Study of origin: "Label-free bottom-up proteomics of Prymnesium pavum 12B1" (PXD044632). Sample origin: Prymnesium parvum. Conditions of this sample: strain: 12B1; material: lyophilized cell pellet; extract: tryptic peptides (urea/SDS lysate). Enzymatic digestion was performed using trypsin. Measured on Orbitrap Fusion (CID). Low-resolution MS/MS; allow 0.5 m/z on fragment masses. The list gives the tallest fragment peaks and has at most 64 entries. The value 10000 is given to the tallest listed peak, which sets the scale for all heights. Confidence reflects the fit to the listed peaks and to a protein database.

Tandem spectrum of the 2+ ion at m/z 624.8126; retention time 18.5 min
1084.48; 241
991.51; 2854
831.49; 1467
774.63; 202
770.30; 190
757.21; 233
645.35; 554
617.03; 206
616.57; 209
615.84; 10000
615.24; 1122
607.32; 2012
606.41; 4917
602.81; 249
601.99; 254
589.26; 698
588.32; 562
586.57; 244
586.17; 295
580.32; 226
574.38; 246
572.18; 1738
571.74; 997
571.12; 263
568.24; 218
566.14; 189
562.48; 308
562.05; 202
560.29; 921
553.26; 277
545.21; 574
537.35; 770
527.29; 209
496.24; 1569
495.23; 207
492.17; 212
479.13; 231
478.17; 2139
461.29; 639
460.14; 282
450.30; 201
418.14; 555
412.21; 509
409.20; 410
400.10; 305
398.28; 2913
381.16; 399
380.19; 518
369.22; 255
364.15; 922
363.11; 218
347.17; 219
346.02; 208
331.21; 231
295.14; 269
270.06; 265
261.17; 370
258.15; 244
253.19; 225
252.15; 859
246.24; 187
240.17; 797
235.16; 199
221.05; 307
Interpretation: EKC[Carbamidomethyl]GEALNTVK [secure, 99%]
PTMs: carbamidomethylation on C3
Elemental formula: C51H89N15O19S
Calculated mass: 1247.6180 Da
Source protein: ABC transporter domain-containing protein (AB1Y20_005507, A0AB34J6F6)
Residues the ladder does not order: G4-E5, V10-K11
Peak annotations: {"b2-H2O+": 240.17, "y2+": 246.24, "b2+": 258.15, "y3+": 347.17, "b3-H2O+": 400.10, "b3+": 418.14, "y4+": 461.29, "y9++": 496.24, "y10++": 560.29, "y5+": 574.38, "b5-H2O+": 586.17, "precursor-H2O++": 615.84, "y6+": 645.35, "b7-H2O+": 770.30, "y8+": 831.49, "y9+": 991.51, "b10-H2O+": 1084.48}